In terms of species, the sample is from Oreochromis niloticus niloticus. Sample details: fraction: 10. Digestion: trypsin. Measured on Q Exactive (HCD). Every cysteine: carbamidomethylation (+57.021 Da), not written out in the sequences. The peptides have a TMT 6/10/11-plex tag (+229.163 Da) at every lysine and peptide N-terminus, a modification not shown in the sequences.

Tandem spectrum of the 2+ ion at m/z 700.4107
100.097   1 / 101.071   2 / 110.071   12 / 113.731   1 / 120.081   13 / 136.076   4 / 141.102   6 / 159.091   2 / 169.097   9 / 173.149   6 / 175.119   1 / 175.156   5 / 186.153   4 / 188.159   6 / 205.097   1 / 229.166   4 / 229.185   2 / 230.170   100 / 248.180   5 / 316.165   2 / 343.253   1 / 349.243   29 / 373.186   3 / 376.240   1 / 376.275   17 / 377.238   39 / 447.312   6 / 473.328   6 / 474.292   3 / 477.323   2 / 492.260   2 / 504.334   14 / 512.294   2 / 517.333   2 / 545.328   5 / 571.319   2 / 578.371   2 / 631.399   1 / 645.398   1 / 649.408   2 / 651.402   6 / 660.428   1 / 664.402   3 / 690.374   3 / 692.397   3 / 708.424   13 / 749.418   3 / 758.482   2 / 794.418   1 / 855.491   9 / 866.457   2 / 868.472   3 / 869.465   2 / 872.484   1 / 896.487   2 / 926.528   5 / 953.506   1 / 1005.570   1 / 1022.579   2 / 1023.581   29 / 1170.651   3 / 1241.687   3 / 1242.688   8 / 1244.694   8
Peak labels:
mz,ion
376.275,y1 +K
447.312,y2 +A
504.334,y3 +G
651.402,y4 +F
708.424,y5 +G
855.491,y6 +F
926.528,y7 +A
1023.581,y8 +P
512.294,y8++
377.238,b1 +F
474.292,b2 +P
545.328,b3 +A
692.397,b4 +F
749.418,b5 +G
896.487,b6 +F
953.506,b7 +G
349.243,a1
517.333,a3
664.402,a4
141.102,int(PA-CO)
169.097,int(PA)
205.097,int(FG)
316.165,int(PAF)
373.186,int(PAFG)
120.081,immonium F
230.170,intact tag
Putative peptide: FPAFGFGAK
Confidence in the match: 99%
Formula: C64[13C]8H104N12[15N]2O14; Monoisotopic mass: 1398.8066 Da; Precursor mass error: +0.2 ppm; Intensity explained: 74%; Precursor neutral mass: 1398.807 Da; Termini: one end was not made by the enzyme